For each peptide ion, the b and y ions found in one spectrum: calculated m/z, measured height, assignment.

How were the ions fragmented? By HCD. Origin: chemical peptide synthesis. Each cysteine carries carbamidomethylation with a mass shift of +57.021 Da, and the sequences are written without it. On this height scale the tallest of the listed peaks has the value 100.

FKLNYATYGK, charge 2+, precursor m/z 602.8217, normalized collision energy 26
<peaks>
147.11  3.00 <y1>,
204.13  10.00 <y2>,
276.17  40.99 <b2>,
367.20  9.00 <y3>,
389.25  13.00 <b3>,
468.25  8.00 <y4>,
503.30  3.00 <b4>,
529.29  32.01 <y9^2>,
539.28  9.00 <y5>,
666.36  3.00 <b5>,
702.35  12.00 <y6>,
737.40  3.00 <b6>,
816.39  33.01 <y7>,
838.45  3.00 <b7>,
929.47  100.00 <y8>,
1001.51  4.00 <b8>,
1057.57  1.00 <y9>,
1058.53  3.00 <b9>
</peaks>

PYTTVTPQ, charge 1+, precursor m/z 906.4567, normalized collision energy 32
<peaks>
147.08  18.01 <y1>,
244.13  100.00 <y2>,
261.12  60.01 <b2>,
345.18  50.00 <y3>,
362.17  79.00 <b3>,
463.22  56.98 <b4>,
562.29  28.00 <b5>,
663.33  33.01 <b6>
</peaks>

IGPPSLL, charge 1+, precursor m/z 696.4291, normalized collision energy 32
<peaks>
132.10  1.00 <y1>,
245.19  2.00 <y2>,
268.17  4.00 <b3>,
365.22  4.00 <b4>,
429.27  13.00 <y4>,
452.25  11.00 <b5>,
526.32  100.00 <y5>,
565.33  10.00 <b6>,
583.34  7.00 <y6>
</peaks>

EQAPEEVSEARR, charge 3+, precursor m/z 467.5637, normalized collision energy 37
<peaks>
175.12  26.00 <y1>,
201.63  7.00 <y3^2>,
258.11  9.00 <b2>,
309.67  4.00 <y5^2>,
329.15  1.00 <b3>,
359.20  17.00 <y6^2>,
402.26  5.00 <y3>,
423.73  31.01 <y7^2>,
488.25  46.00 <y8^2>,
536.77  100.00 <y9^2>,
572.29  42.99 <y10^2>,
618.33  9.00 <y5>,
636.32  2.00 <y11^2>,
717.40  4.00 <y6>,
846.44  5.00 <y7>,
975.49  4.00 <y8>
</peaks>

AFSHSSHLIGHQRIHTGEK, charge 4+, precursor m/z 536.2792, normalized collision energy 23
<peaks>
434.21  25.00 <b8^2>,
581.81  25.00 <y10^2>,
612.99  25.00 <y16^3>,
638.35  37.50 <y11^2>,
642.00  100.00 <y17^3>,
666.00  12.50 <b18^3>
</peaks>

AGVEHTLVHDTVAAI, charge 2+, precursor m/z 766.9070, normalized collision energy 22
<peaks>
132.10  1.00 <y1>,
203.14  2.00 <y2>,
228.13  1.00 <b3>,
274.18  3.00 <y3>,
494.24  2.00 <b5>,
530.26  3.00 <b10^2>,
580.79  17.00 <b11^2>,
588.82  1.00 <y11^2>,
589.32  1.00 <y6>,
595.28  3.00 <b6>,
630.32  32.01 <b12^2>,
653.34  2.00 <y12^2>,
665.84  93.02 <b13^2>,
701.36  100.00 <b14^2>,
708.37  2.00 <b7>,
726.38  5.00 <y7>,
807.44  6.00 <b8>,
825.45  3.00 <y8>,
944.49  3.00 <b9>,
1039.58  2.00 <y10>,
1059.52  2.00 <b10>,
1176.64  2.00 <y11>,
1259.64  3.00 <b12>
</peaks>

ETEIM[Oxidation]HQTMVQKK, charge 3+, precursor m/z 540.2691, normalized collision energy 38
<peaks>
147.11  86.82 <y1>,
231.10  30.76 <b2>,
275.21  100.00 <y2>,
403.27  56.05 <y3>,
500.27  83.50 <y8^2>,
502.33  81.30 <y4>,
573.79  79.10 <y9^2>,
630.33  37.35 <y10^2>,
633.38  48.34 <y5>,
694.85  19.78 <y11^2>,
734.42  75.83 <y6>,
862.48  60.45 <y7>,
999.54  48.34 <y8>
</peaks>

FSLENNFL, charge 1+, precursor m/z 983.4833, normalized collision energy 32
<peaks>
235.11  100.00 <b2>,
279.17  50.00 <y2>,
348.19  44.12 <b3>,
477.23  91.16 <b4>,
591.28  50.00 <b5>,
705.32  73.54 <b6>,
852.39  70.61 <b7>
</peaks>

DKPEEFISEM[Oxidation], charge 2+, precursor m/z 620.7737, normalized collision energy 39
<peaks>
166.05  100.00 <y1>,
244.13  8.00 <b2>,
295.10  7.00 <y2>,
382.13  10.00 <y3>,
470.22  1.00 <b4>,
495.21  1.00 <y4>,
599.27  3.00 <b5>,
746.34  5.00 <b6>,
859.42  1.00 <b7>
</peaks>

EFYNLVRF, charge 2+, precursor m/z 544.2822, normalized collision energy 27
<peaks>
166.09  71.00 <y1>,
277.12  21.00 <b2>,
322.19  66.02 <y2>,
406.23  18.99 <y6^2>,
421.26  58.98 <y3>,
534.34  49.00 <y4>,
648.38  73.00 <y5>,
811.45  100.00 <y6>,
922.48  11.00 <b7>
</peaks>

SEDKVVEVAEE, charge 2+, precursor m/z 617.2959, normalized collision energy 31
<peaks>
148.06  100.00 <y1>,
217.08  12.16 <b2>,
277.10  37.84 <y2>,
332.11  2.70 <b3>,
348.14  27.03 <y3>,
394.20  9.46 <b7^2>,
443.73  13.51 <b8^2>,
447.21  6.76 <y4>,
460.20  10.81 <b4>,
479.25  8.11 <b9^2>,
559.27  29.74 <b5>,
576.25  4.05 <y5>,
658.34  31.08 <b6>,
787.38  58.11 <b7>,
886.45  50.00 <b8>,
957.49  37.84 <b9>,
1017.51  6.76 <y9>,
1086.53  12.16 <b10>
</peaks>